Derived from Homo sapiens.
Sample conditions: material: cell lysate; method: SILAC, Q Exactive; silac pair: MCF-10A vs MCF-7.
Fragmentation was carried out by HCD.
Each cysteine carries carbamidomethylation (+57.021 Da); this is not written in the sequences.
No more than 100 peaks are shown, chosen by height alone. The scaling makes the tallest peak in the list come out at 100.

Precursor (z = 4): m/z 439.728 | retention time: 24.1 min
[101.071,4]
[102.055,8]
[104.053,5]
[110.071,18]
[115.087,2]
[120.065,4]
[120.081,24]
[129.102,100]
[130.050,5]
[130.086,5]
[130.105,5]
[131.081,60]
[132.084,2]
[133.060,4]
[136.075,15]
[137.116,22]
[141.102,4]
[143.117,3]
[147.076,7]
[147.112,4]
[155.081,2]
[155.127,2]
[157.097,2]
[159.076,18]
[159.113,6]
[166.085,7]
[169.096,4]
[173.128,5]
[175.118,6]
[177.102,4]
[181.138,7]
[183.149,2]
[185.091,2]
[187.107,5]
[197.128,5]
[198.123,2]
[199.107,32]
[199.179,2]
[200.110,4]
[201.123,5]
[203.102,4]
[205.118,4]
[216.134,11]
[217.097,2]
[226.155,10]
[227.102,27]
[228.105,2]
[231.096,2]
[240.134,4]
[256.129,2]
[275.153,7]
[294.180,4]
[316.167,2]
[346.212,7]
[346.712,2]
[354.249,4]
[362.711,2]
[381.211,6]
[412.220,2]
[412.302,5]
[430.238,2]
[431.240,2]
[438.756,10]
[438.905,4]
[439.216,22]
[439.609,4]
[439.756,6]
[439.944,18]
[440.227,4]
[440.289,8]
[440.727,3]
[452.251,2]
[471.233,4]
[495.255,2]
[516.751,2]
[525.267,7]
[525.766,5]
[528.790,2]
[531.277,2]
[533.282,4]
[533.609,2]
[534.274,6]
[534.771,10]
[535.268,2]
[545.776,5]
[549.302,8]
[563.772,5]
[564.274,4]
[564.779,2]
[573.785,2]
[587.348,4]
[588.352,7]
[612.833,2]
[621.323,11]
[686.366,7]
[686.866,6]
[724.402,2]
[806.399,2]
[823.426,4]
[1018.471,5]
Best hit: SAPEPKKPEENPASKF, 99%
Modifications: none; Elemental formula: C78H122N20O26; Calculated mass: 1754.8839 Da; Backbone bonds with an ion: 10 of 15; Protein match: Eukaryotic translation initiation factor 4B (EIF4B, P23588); Protein's organism: Homo sapiens
Peaks accounted for:
- imm E, 102.06
- imm F, 120.08
- a2, 131.08
- a2 13C, 132.08
- b2, 159.08
- y1, 166.09
- b3, 256.13
- y5^2, 275.15
- y2, 294.18
- PKK internal, 354.25
- y3, 381.21
- y4, 452.25
- y14^3, 533.28
- y5, 549.30
- y10^2, 573.79
- y12^2, 686.37
- y12^2 13C, 686.87
- y9, 1018.47